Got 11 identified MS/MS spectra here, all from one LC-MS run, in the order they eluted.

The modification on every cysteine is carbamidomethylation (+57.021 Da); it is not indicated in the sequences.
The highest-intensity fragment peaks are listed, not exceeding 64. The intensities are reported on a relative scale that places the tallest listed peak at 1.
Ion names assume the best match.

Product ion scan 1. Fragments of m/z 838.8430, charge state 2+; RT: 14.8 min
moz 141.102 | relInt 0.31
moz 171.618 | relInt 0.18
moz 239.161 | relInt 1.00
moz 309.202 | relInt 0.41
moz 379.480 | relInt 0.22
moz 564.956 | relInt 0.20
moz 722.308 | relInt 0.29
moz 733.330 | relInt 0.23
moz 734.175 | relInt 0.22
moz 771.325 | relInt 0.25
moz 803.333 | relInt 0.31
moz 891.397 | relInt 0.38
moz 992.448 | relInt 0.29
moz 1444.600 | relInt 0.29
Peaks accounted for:
y9: 891.40
y16^2: 803.33
a2: 141.10
y15-CH4SO: 1444.60
y10: 992.45
y16-CH4SO^2: 771.33
y7: 733.33
Best hit: APDDGDNTGTGGPEM[+15.9949]AR 90%

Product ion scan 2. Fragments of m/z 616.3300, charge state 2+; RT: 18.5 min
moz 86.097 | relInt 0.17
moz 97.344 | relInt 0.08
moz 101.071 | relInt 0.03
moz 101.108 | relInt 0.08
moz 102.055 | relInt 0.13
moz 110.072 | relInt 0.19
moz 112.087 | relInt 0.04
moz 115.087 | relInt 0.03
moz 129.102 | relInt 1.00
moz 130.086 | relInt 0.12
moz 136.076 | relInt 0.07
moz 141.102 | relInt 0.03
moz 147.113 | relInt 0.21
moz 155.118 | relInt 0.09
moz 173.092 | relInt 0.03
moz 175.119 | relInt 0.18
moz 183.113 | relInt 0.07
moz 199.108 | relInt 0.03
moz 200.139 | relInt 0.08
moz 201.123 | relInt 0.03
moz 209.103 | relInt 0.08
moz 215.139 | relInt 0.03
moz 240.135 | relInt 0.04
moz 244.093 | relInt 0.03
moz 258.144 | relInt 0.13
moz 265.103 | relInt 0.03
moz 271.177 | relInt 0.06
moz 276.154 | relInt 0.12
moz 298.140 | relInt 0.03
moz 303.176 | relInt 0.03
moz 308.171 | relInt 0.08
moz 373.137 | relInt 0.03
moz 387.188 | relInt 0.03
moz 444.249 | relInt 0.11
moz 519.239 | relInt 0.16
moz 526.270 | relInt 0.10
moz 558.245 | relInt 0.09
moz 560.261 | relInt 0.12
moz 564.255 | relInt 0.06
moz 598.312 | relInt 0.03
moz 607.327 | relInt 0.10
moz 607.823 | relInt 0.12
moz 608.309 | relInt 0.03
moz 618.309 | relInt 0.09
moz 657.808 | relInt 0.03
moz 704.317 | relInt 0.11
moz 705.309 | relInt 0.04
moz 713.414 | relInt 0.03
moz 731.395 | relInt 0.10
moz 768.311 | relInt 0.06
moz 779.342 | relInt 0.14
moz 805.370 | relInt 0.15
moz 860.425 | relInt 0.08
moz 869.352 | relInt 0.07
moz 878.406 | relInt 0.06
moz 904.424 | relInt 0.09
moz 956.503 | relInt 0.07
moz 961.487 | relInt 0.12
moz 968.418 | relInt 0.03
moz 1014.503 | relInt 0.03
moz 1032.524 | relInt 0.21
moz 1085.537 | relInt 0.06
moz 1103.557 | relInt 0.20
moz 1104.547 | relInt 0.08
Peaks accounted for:
y1-H2O: 129.10
y9: 1032.52
y1: 147.11
y10: 1103.56
L/I immonium: 86.10
y4: 519.24
y2-H2O: 258.14
E immonium: 102.06
y8: 961.49
y2: 276.15
y1-NH3: 130.09
p-NH3^2: 607.82
y6: 731.40
p-H2O^2: 607.33
y5: 618.31
a1: 101.11
b2: 200.14
y7: 860.43
b9: 956.50
b2-NH3: 183.11
b10: 1085.54
b3: 271.18
b7: 713.41
y3-H2O: 387.19
int. NEE: 373.14
y9-H2O: 1014.50
Best hit: KAATELVNEEK 99%

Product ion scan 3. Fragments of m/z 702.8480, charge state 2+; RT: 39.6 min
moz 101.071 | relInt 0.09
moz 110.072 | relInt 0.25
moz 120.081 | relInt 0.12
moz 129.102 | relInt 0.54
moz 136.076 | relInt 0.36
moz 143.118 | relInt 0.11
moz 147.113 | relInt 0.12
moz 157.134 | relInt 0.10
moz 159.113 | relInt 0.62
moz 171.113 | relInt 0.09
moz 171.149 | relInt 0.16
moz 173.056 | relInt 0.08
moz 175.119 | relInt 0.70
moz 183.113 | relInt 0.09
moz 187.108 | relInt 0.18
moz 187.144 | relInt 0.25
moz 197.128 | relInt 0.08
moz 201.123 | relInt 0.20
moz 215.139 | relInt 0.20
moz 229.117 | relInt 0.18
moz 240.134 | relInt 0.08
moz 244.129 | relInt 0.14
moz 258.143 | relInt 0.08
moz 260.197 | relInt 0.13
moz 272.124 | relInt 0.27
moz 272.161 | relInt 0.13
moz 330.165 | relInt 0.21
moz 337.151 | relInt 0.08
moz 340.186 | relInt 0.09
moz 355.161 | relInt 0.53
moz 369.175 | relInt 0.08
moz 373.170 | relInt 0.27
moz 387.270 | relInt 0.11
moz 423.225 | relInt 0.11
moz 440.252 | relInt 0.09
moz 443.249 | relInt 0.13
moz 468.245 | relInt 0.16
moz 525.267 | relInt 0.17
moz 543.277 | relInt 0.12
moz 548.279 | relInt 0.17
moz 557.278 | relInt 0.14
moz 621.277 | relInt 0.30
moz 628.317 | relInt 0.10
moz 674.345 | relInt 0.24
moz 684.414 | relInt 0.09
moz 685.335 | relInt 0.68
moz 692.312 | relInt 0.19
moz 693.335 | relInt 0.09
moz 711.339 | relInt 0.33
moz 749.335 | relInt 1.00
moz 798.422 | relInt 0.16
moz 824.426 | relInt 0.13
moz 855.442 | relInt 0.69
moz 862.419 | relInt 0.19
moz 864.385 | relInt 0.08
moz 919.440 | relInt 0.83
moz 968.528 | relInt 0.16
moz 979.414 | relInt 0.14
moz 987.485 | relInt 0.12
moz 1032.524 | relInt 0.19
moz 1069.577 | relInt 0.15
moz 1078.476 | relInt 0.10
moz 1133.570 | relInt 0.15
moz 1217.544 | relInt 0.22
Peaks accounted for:
y7: 749.34
y9: 919.44
y1: 175.12
y9-CH4SO: 855.44
y7-CH4SO: 685.34
b4-H2O: 355.16
y5: 621.28
b4: 373.17
b3: 272.12
y10: 1032.52
y8: 862.42
y6: 692.31
b6-H2O: 525.27
y8-CH4SO: 798.42
b5-H2O: 468.25
y10-CH4SO: 968.53
y11: 1133.57
y11-CH4SO: 1069.58
y5-CH4SO: 557.28
a3: 244.13
int. TLG: 272.16
b6: 543.28
y6-CH4SO: 628.32
Q immonium: 101.07
b2: 173.06
int. GVT: 258.14
int. GVT-H2O: 240.13
Best hit: DGVTLGIGAGQM[+15.9949]NR 99%

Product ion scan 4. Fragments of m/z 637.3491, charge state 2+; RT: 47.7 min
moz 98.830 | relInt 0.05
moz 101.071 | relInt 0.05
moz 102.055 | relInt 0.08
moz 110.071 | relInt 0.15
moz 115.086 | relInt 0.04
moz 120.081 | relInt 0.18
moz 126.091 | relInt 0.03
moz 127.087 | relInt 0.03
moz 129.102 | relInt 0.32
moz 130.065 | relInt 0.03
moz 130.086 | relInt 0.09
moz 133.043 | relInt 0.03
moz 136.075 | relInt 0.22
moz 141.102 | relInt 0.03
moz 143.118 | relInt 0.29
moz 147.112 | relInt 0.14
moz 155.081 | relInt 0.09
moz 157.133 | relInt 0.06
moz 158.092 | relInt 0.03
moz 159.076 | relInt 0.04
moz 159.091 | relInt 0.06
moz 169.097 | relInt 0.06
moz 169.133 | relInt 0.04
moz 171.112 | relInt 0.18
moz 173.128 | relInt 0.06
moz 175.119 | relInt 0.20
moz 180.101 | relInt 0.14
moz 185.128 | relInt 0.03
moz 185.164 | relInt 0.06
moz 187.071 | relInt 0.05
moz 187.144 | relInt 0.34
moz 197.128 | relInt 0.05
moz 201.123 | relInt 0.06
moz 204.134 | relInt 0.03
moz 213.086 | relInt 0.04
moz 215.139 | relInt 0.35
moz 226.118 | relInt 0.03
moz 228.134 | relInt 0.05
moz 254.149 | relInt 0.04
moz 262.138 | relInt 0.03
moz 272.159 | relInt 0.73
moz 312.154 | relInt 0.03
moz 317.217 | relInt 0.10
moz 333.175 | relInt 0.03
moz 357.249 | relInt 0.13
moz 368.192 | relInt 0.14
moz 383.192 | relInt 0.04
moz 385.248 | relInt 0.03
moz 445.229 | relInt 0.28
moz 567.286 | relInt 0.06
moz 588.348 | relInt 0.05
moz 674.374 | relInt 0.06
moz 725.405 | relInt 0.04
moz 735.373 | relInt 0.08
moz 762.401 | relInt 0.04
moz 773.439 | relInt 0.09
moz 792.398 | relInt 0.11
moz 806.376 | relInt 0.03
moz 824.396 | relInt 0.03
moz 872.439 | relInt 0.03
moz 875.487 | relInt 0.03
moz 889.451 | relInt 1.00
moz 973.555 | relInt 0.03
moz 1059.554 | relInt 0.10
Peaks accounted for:
y9: 889.45
b3: 272.16
b2: 215.14
a2: 187.14
int. LG-CO: 143.12
y9^2: 445.23
Y immonium: 136.08
y1: 175.12
int. LG: 171.11
y7^2: 368.19
a4: 357.25
y8: 792.40
y11: 1059.55
int. PG: 155.08
y7: 735.37
y5: 567.29
int. PA: 169.10
b2-H2O: 197.13
b3-H2O: 254.15
y1-NH3: 158.09
b4: 385.25
int. PG-CO: 127.09
int. PA-CO: 141.10
int. GPA: 226.12
Best hit: TLGLPGPAGYATR 99%

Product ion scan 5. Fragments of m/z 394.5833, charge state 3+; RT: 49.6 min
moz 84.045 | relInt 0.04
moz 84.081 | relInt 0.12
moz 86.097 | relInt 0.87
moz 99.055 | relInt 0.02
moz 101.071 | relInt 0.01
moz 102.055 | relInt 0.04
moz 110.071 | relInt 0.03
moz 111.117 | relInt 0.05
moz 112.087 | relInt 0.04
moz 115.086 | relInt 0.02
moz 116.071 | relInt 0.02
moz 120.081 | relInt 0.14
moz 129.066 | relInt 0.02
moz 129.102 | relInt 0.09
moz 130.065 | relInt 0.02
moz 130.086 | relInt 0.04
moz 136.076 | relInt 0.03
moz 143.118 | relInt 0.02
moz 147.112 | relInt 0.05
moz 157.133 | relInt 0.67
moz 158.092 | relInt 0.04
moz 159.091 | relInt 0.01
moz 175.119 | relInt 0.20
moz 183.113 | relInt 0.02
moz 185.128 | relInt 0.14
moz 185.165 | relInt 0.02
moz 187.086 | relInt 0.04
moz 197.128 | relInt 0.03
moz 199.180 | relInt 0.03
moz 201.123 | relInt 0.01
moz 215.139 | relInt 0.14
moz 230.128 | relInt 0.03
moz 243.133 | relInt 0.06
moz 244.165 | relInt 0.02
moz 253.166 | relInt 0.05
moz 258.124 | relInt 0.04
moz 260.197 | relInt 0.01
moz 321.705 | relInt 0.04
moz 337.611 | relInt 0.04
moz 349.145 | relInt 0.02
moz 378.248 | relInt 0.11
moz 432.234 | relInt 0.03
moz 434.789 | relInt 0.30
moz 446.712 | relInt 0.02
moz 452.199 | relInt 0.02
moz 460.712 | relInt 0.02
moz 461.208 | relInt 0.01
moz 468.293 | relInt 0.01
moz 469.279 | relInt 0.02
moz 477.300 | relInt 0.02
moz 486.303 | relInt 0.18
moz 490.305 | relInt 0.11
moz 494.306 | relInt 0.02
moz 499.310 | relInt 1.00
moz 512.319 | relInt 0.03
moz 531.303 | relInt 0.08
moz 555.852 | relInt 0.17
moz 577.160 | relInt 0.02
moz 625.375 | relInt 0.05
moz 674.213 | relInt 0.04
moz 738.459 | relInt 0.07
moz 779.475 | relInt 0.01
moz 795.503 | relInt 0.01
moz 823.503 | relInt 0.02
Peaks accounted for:
y8^2: 499.31
L/I immonium: 86.10
a2: 157.13
y7^2: 434.79
y1: 175.12
y4: 486.30
y9^2: 555.85
int. LT: 215.14
b2: 185.13
y8-H2O^2: 490.31
y6^2: 378.25
y6-NH3: 738.46
int. LE: 243.13
y5-NH3: 625.38
E-H2O immonium: 84.05
E immonium: 102.06
R-NH3 immonium: 112.09
y5^2: 321.71
y1-NH3: 158.09
int. EILR: 512.32
int. LT-H2O: 197.13
y4-NH3: 469.28
y4-H2O: 468.29
Best hit: ALEILRPLTR 99%

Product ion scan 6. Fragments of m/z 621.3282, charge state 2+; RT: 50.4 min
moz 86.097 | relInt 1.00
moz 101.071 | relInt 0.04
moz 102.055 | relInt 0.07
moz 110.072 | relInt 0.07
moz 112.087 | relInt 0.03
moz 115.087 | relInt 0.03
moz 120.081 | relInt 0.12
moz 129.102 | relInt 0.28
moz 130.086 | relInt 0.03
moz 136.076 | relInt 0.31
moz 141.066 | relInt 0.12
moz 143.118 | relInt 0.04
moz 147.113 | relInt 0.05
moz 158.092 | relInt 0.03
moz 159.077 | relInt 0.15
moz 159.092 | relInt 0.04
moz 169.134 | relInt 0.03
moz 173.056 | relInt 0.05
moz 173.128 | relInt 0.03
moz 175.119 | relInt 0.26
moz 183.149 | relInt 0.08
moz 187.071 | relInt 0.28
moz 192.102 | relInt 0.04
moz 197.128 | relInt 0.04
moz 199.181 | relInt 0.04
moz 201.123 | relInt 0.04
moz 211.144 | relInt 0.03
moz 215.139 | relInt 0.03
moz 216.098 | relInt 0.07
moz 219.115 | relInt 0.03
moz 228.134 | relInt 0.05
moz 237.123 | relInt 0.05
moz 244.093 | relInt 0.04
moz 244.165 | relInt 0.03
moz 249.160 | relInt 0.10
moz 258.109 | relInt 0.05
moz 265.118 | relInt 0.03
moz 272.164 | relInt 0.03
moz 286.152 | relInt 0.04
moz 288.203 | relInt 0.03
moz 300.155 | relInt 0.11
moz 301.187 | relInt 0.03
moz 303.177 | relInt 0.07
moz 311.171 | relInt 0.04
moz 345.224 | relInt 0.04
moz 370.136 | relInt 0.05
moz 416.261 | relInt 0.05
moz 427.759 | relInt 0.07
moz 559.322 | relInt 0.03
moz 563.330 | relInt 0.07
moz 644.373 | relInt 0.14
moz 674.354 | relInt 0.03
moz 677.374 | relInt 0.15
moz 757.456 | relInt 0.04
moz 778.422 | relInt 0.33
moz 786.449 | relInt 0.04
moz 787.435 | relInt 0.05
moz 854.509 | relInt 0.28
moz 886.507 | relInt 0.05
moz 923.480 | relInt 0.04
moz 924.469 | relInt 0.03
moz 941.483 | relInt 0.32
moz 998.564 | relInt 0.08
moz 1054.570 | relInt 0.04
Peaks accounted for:
L/I immonium: 86.10
y8: 854.51
y1: 175.12
y6: 644.37
int. GLE: 300.16
y10: 998.56
y8^2: 427.76
E immonium: 102.06
a3: 216.10
b5-H2O: 370.14
b2: 173.06
b3: 244.09
y3: 345.22
y7: 757.46
y1-NH3: 158.09
R-NH3 immonium: 112.09
y2: 288.20
Best hit: GDAGSPIGLEGLR 99%

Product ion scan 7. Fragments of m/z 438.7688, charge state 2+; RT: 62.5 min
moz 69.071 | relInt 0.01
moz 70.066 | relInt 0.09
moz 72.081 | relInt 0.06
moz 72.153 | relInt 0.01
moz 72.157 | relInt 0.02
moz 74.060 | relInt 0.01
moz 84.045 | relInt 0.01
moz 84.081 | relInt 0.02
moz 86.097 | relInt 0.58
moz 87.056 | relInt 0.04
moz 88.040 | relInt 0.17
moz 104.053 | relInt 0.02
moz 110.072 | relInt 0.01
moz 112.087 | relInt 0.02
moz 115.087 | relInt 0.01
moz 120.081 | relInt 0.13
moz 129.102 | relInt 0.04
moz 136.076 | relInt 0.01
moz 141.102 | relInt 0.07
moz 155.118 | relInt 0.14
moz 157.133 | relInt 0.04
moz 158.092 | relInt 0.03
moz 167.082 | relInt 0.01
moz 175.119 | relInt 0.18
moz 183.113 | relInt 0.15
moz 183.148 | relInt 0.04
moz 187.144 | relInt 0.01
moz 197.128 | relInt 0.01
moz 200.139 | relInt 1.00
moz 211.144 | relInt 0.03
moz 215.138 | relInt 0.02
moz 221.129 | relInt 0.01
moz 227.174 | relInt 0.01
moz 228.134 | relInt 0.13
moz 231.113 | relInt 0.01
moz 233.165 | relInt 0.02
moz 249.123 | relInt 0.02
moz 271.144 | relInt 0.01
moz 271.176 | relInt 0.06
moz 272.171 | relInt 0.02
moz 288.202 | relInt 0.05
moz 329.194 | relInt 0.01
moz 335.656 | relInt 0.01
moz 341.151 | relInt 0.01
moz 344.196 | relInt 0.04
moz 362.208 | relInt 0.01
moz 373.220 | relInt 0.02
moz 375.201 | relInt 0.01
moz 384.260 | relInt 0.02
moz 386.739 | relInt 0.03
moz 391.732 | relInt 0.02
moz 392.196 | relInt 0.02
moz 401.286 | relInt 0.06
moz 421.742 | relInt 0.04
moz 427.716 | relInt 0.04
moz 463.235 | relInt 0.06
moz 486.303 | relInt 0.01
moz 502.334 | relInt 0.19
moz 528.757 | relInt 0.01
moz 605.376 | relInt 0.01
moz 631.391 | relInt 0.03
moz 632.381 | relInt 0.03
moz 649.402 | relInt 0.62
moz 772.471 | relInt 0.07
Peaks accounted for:
a2: 200.14
y5: 649.40
L/I immonium: 86.10
y4: 502.33
y1: 175.12
b2: 228.13
F immonium: 120.08
y2-NH3: 271.18
y3: 401.29
y2: 288.20
int. IFT-H2O: 344.20
a1: 87.06
y5-H2O: 631.39
y1-NH3: 158.09
y5-NH3: 632.38
int. FT: 249.12
y3-NH3: 384.26
R-NH3 immonium: 112.09
int. TI: 215.14
int. IL: 227.17
int. IFT: 362.21
int. FT-H2O: 231.11
int. FT-CO: 221.13
T immonium: 74.06
b3: 375.20
int. TI-CO: 187.14
int. TI-H2O: 197.13
Best hit: NIFTILR 99%

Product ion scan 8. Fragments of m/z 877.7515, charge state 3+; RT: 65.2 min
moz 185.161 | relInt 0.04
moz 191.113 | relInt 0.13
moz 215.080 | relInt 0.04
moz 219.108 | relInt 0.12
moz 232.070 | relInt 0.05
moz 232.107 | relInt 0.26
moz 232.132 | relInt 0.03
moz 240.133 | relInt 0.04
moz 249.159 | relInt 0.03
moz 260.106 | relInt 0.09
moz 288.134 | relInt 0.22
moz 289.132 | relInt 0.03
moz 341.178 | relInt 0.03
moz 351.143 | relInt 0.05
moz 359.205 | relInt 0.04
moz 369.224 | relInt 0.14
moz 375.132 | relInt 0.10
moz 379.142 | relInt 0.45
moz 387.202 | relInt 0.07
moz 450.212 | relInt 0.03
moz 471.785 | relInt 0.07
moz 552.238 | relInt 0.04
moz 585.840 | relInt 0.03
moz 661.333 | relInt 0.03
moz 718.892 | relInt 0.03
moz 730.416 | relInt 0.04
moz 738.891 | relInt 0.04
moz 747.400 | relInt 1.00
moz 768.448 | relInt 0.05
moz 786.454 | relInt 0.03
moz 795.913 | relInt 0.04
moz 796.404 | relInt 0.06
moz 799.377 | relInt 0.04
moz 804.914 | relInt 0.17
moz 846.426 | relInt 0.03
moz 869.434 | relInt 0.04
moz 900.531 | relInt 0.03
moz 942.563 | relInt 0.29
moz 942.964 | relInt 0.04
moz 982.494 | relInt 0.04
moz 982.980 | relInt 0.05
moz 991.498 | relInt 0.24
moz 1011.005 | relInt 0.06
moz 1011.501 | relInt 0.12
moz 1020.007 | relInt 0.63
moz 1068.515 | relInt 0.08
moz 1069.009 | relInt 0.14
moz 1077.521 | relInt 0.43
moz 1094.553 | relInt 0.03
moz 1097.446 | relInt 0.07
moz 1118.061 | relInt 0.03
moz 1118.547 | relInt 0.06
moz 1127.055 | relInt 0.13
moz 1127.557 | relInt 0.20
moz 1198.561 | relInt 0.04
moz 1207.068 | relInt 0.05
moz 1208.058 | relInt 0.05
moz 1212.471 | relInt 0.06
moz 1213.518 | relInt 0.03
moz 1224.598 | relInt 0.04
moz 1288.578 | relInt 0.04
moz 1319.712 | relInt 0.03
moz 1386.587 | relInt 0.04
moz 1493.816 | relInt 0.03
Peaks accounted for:
y12^2: 747.40
y17^2: 1020.01
b3: 379.14
y18^2: 1077.52
y7: 942.56
y16^2: 991.50
y19^2+i: 1127.56
y13^2: 804.91
y18-NH3^2: 1069.01
y19^2: 1127.06
y17-NH3^2: 1011.50
int. CVD: 375.13
int. CV: 260.11
y18-H2O^2: 1068.52
y7^2: 471.79
y13-NH3^2: 796.40
y17-H2O^2: 1011.01
y19-NH3^2: 1118.55
y20^2: 1207.07
y16-NH3^2: 982.98
y12-NH3^2: 738.89
y20-NH3^2: 1198.56
y13-H2O^2: 795.91
y15^2: 942.96
y16-H2O^2: 982.49
y11^2: 718.89
y9^2: 585.84
Best hit: FACVDGPEFDGHEIDWQLALRR 99%

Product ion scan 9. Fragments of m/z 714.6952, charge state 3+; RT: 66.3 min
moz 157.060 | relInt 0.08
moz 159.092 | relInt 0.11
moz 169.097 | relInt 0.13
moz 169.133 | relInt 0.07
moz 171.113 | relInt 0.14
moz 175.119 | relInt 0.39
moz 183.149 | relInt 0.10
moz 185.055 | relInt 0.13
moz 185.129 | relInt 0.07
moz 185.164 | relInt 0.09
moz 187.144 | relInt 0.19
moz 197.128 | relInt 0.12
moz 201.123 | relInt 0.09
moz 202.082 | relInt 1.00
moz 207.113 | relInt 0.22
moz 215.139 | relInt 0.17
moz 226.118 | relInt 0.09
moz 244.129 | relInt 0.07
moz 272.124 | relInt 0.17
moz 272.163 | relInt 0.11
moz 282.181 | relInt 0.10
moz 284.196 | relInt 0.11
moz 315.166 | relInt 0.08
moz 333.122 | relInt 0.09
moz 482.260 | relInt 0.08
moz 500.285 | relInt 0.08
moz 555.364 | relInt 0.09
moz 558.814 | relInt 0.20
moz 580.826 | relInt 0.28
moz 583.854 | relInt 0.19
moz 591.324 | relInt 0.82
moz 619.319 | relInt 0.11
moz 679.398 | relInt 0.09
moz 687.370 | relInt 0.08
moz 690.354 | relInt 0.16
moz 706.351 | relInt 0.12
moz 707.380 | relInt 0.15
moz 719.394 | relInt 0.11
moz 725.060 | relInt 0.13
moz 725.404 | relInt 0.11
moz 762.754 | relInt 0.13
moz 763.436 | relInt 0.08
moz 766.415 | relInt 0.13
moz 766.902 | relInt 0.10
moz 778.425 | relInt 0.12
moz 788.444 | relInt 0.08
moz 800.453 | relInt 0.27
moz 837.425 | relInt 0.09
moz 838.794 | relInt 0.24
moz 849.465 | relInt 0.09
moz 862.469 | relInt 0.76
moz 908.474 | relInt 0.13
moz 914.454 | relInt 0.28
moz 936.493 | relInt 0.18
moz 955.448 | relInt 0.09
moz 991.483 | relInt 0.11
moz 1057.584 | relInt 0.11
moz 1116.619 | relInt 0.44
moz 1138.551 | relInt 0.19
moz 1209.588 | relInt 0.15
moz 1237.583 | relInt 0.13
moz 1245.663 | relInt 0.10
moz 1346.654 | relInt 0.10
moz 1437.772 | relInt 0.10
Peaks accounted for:
b2: 202.08
y5: 591.32
y1: 175.12
y17^2: 914.45
y10: 1138.55
int. GVD: 272.12
y11: 1209.59
b2-NH3: 185.06
y6: 706.35
y9: 991.48
int. PALAEH: 619.32
int. IPA: 282.18
y12: 1346.65
b3: 315.17
int. PALAE: 482.26
Best hit: SNIPALAEHAFEGVDPTFAR 90%

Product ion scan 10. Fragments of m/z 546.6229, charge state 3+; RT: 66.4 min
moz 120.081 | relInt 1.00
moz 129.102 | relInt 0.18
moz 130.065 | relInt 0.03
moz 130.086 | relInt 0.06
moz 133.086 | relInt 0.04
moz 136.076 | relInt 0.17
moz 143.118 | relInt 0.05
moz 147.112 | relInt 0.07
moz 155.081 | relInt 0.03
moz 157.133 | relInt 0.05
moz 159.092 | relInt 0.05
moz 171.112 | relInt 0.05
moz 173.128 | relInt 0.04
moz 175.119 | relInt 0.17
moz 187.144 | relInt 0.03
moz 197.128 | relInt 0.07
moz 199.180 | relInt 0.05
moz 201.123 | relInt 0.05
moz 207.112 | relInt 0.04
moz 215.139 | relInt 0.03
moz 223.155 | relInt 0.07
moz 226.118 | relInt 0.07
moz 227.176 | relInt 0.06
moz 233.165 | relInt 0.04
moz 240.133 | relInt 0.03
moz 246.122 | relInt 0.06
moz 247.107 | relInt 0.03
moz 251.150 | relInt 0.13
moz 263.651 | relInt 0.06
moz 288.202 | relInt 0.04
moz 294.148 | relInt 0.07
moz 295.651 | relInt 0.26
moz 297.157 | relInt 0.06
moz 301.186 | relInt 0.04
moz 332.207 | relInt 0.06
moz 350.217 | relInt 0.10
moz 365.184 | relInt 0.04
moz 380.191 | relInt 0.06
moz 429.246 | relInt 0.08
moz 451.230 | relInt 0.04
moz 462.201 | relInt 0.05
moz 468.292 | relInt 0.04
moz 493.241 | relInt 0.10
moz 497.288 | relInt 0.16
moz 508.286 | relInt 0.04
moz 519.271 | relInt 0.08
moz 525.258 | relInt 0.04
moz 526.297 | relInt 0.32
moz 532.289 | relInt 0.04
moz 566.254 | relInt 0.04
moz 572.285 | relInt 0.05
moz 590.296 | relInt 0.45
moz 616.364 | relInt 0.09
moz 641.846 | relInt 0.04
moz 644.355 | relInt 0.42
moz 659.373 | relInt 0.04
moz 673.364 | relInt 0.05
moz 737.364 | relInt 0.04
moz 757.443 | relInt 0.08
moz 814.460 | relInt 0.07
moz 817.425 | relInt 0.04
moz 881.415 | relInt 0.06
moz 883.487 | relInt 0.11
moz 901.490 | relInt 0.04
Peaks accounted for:
F immonium: 120.08
y6: 590.30
b5: 644.36
y6-CH4SO: 526.30
y6^2: 295.65
y1-H2O: 129.10
b4: 497.29
b2: 251.15
b8-H2O: 883.49
y5: 493.24
b3: 350.22
a5: 616.36
b6: 757.44
y5-CH4SO: 429.25
a2: 223.16
y1: 147.11
int. PGA: 226.12
y2: 294.15
b7: 814.46
int. PGAA: 297.16
b3-H2O: 332.21
y6-CH4SO^2: 263.65
y9: 881.42
y1-NH3: 130.09
int. IG: 171.11
int. IG-CO: 143.12
y7-CH4SO: 673.36
y3-CH4SO: 301.19
y3: 365.18
y7: 737.36
b8: 901.49
int. PG: 155.08
Best hit: HLVFFIGSFPGAAM[+15.9949]K 99%

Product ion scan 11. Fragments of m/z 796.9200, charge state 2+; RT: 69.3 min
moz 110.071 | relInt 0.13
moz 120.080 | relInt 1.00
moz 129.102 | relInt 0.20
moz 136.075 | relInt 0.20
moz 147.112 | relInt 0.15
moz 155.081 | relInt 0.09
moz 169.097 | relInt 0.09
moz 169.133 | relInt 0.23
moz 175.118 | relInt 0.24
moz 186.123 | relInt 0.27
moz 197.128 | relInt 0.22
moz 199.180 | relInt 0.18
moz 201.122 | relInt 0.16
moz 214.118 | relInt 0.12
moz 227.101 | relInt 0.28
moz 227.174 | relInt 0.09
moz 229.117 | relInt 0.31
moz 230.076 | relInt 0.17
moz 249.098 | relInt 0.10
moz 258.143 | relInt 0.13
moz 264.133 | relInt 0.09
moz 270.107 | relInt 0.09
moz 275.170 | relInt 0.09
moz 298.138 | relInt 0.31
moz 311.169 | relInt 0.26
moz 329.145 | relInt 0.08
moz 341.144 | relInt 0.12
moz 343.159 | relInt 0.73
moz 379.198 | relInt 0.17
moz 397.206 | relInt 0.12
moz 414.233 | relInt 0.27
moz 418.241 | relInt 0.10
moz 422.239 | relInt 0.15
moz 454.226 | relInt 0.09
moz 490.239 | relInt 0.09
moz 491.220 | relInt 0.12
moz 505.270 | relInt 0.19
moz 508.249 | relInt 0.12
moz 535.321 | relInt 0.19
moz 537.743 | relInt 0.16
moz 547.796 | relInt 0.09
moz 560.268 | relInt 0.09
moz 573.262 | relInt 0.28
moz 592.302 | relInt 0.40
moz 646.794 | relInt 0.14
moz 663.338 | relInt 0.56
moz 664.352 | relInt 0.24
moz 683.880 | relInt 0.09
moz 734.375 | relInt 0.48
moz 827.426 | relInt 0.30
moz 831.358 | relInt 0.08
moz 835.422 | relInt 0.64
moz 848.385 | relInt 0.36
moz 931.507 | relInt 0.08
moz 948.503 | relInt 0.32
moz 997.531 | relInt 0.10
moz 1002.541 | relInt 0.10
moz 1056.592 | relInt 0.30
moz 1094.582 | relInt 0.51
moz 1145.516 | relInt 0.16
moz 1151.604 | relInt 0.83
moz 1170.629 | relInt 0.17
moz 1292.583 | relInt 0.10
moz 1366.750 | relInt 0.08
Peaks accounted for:
F immonium: 120.08
y10: 1151.60
b3: 343.16
y9: 1094.58
b2: 229.12
y6: 827.43
int. VGPG: 311.17
y1-H2O: 129.10
Y immonium: 136.08
y4: 535.32
a2: 201.12
y3: 422.24
y1: 147.11
y2-NH3: 258.14
y8: 997.53
y9^2: 547.80
int. PGIYE: 560.27
y2: 275.17
int. DNV: 329.15
Best hit: LDNVGPGIYELFQK 99%
Looks chimeric with: QHLEPGDAPEAFFLTAASSATAR, 3+, precursor 796.39. Ions: y1 175.12, y4 418.24, y5 505.27, b4 508.25, y6 592.30, y7 663.34, y8 734.38, y9 835.42, b8 848.39, y10 948.50, b11 1145.52, b12 1292.58

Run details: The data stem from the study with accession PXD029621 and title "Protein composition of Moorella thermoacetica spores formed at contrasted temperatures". The material is from Moorella thermoacetica ATCC 39073. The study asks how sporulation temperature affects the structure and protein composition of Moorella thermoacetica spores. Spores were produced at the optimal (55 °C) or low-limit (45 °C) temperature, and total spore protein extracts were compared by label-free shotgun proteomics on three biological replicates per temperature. Recorded for this sample: strain: ATCC 39073; material: spores; treatment: sporulation at 55 °C; medium: meat liver agar; extract: total spore protein extract. The proteins were cleaved with trypsin. Tandem mass spectra were obtained on Exactive Plus by means of HCD fragmentation.